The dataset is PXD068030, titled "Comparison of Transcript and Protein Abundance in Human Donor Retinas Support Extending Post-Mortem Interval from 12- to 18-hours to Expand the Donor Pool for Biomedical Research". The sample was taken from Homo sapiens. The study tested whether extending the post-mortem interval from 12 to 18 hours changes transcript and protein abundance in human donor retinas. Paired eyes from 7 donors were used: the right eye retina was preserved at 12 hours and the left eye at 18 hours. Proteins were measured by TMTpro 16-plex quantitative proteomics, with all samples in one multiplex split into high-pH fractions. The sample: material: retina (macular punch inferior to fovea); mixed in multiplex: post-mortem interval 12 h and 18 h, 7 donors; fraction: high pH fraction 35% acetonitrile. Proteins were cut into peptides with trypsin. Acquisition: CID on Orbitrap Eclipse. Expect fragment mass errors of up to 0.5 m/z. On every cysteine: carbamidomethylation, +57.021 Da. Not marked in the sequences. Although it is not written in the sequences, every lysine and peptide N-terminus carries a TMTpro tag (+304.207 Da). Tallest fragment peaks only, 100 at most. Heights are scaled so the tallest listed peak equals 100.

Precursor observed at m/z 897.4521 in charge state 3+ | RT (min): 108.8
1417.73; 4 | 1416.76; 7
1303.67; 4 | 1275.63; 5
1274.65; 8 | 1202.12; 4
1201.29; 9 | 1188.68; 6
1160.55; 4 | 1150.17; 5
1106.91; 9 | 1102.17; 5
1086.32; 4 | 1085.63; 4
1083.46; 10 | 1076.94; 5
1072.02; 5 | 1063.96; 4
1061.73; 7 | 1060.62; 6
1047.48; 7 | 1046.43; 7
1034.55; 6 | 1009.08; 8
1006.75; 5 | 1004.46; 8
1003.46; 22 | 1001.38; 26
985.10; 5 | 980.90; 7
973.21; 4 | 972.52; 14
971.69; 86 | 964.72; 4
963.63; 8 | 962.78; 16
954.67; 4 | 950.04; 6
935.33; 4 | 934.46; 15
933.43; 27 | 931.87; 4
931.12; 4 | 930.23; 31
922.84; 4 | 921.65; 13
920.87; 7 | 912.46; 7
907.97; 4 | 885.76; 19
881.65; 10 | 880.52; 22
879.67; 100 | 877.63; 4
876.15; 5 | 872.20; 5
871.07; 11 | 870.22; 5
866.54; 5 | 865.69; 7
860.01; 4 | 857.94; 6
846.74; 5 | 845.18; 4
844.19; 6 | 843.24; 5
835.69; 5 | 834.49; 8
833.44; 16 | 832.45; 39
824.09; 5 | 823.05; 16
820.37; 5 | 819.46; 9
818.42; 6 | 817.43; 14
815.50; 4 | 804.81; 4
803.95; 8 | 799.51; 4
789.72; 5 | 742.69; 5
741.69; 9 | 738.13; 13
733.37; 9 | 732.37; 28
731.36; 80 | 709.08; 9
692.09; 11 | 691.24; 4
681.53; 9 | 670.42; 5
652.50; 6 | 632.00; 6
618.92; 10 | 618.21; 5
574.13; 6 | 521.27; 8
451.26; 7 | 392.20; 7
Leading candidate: FFAFWGQDINNLTTPLECGR
P(correct): 0.99
Modifications: only the fixed ones | Monoisotopic mass: 2689.3283 Da | Precursor error: +2.3 ppm | Bond coverage: 14 of 19 | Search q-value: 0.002 | Measured neutral mass: 2689.334 Da | Order not fixed by the main ion series: F1-A3, P15-L16, C18-R20
Annotation: 392.20 y3, 521.27 y4, 731.36 y6, 832.45 y7, 933.43 y8, 1160.55 y10, 1274.65 y11, 670.42 b3, 817.43 b4, 1003.46 b5, 1060.62 b6, 1188.68 b7, 1303.67 b8, 1416.76 b9, 709.08 b9^2+, 823.05 b11^2+, 879.67 b12^2+, 930.23 b13^2+, 971.69 b14-H2O^2+, 732.37 y6 M+1, 818.42 b4 M+1, 833.44 y7 M+1, 934.46 y8 M+1, 1004.46 b5 M+1, 1417.73 b9 M+1